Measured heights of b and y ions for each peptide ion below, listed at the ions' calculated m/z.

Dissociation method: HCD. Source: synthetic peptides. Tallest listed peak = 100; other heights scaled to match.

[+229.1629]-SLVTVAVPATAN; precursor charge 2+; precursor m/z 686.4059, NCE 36
133.061 = 18.99 "y1"
204.098 = 7.00 "y2"
305.146 = 7.00 "y3"
317.202 = 5.00 "b1"
376.183 = 2.00 "y4"
430.286 = 11.00 "b2"
473.235 = 33.01 "y5"
529.355 = 20.00 "b3"
630.402 = 31.01 "b4"
729.471 = 39.99 "b5"
800.508 = 100.00 "b6"
899.576 = 42.99 "b7"

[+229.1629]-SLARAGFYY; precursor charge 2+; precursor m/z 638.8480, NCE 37
182.081 = 68.41 "y1"
317.202 = 63.13 "b1"
329.216 = 78.96 "b4++"
345.145 = 100.00 "y2"
393.245 = 26.32 "b6++"
430.286 = 78.96 "b2"
466.779 = 63.13 "b7++"
501.323 = 78.96 "b3"
548.311 = 52.64 "b8++"
657.424 = 10.53 "b4"
776.373 = 15.78 "y6"
785.483 = 10.53 "b6"
847.410 = 57.91 "y7"
932.552 = 31.57 "b7"
960.494 = 78.96 "y8"

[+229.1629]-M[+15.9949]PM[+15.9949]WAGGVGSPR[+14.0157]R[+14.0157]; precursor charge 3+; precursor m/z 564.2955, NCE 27
189.135 = 81.98 "y1"
228.656 = 14.00 "y3++"
272.172 = 10.00 "y4++"
300.682 = 21.00 "y5++"
350.217 = 10.00 "y6++"
377.206 = 100.00 "b1"
378.727 = 11.00 "y7++"
407.238 = 27.00 "y8++"
442.757 = 17.00 "y9++"
456.304 = 28.00 "y3"
535.796 = 13.00 "y10++"
600.358 = 56.98 "y5"
621.294 = 50.00 "b3"
657.840 = 100.00 "y12++"
751.876 = 18.99 "b12++"
807.373 = 16.00 "b4"
813.469 = 28.00 "y8"
992.453 = 10.00 "b7"

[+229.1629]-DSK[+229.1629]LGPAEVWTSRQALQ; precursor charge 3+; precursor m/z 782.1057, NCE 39
147.076 = 37.01 "y1"
260.160 = 11.00 "y2"
331.198 = 1.00 "y3"
345.197 = 49.00 "b1"
395.247 = 28.00 "b3++"
432.229 = 12.00 "b2"
451.789 = 30.00 "b4++"
459.256 = 2.00 "y4"
480.300 = 54.00 "b5++"
528.826 = 13.00 "b6++"
564.345 = 37.99 "b7++"
615.357 = 21.00 "y5"
628.866 = 100.00 "b8++"
678.400 = 43.99 "b9++"
702.389 = 11.00 "y6"
771.440 = 12.00 "b10++"
789.487 = 7.00 "b3"
803.437 = 18.01 "y7"
821.964 = 5.00 "b11++"
865.480 = 3.00 "b12++"
902.571 = 4.00 "b4"
943.530 = 4.00 "b13++"
957.044 = 1.00 "y15++"
959.593 = 5.00 "b5"
989.516 = 21.00 "y8"
1000.560 = 8.00 "y16++"
1007.560 = 3.00 "b14++"
1043.078 = 2.00 "b15++"
1088.585 = 14.00 "y9"
1099.620 = 5.00 "b16++"
1217.627 = 7.00 "y10"
1256.725 = 4.00 "b8"
1288.664 = 4.00 "y11"
1355.793 = 2.00 "b9"
1385.717 = 10.00 "y12"
1442.739 = 13.00 "y13"
1555.823 = 5.00 "y14"

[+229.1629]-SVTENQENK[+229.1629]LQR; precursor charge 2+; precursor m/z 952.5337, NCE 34
175.119 = 91.99 "y1"
303.178 = 23.00 "y2"
317.202 = 91.02 "b1"
416.271 = 100.00 "b2"
517.318 = 50.98 "b3"
629.857 = 43.99 "y8++"
646.361 = 77.00 "b4"
694.378 = 11.00 "y9++"
744.907 = 31.01 "b9++"
760.404 = 25.00 "b5"
773.519 = 10.00 "y4"
794.436 = 13.00 "y11++"
801.449 = 16.00 "b10++"
865.478 = 54.00 "b11++"
887.562 = 68.02 "y5"
1016.605 = 25.00 "y6"
1017.505 = 42.99 "b7"
1144.664 = 13.00 "y7"
1258.707 = 32.01 "y8"
1387.749 = 14.00 "y9"
1488.806 = 29.00 "b9"
1587.865 = 10.00 "y11"

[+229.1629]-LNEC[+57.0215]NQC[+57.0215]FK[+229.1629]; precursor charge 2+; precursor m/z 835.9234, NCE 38
343.254 = 89.99 "b1"
376.276 = 100.00 "y1"
457.297 = 60.99 "b2"
523.344 = 64.01 "y2"
586.340 = 60.01 "b3"
683.375 = 64.01 "y3"
746.370 = 28.00 "b4"
811.433 = 26.00 "y4"
860.413 = 40.99 "b5"
925.476 = 30.00 "y5"
988.472 = 37.01 "b6"
1085.507 = 25.00 "y6"
1148.503 = 22.00 "b7"
1214.550 = 15.00 "y7"
1295.571 = 11.00 "b8"
1328.593 = 28.00 "y8"

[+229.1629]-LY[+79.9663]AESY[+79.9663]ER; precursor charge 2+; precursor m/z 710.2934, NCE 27
175.119 = 100.00 "y1"
304.162 = 12.00 "y2"
343.254 = 39.99 "b1"
547.191 = 11.00 "y3"
586.284 = 28.00 "b2"
634.223 = 60.01 "y4"
657.321 = 14.00 "b3"
786.364 = 75.98 "b4"
834.303 = 24.00 "y6"
873.396 = 21.00 "b5"
1077.333 = 31.01 "y7"
1116.425 = 16.00 "b6"
1245.468 = 46.00 "b7"

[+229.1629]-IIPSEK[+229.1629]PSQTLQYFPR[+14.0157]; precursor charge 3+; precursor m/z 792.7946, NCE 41
189.135 = 15.00 "y1"
286.187 = 12.00 "y2"
343.254 = 100.00 "b1"
433.256 = 5.00 "y3"
456.338 = 54.00 "b2"
533.788 = 2.00 "y8++"
563.865 = 28.00 "b6++"
596.319 = 4.00 "y4"
640.423 = 3.00 "b4"
655.908 = 3.00 "b8++"
719.937 = 7.00 "b9++"
724.378 = 4.00 "y5"
769.466 = 6.00 "b5"
770.461 = 14.00 "b10++"
804.459 = 8.00 "y11++"
827.003 = 8.00 "b11++"
837.462 = 5.00 "y6"
868.980 = 2.00 "y12++"
891.032 = 10.00 "b12++"
912.496 = 2.00 "y13++"
938.509 = 5.00 "y7"
961.023 = 22.00 "y14++"
972.564 = 2.00 "b13++"
1017.565 = 4.00 "y15++"
1066.568 = 4.00 "y8"
1153.600 = 4.00 "y9"
1250.653 = 22.00 "y10"
1921.038 = 3.00 "y14"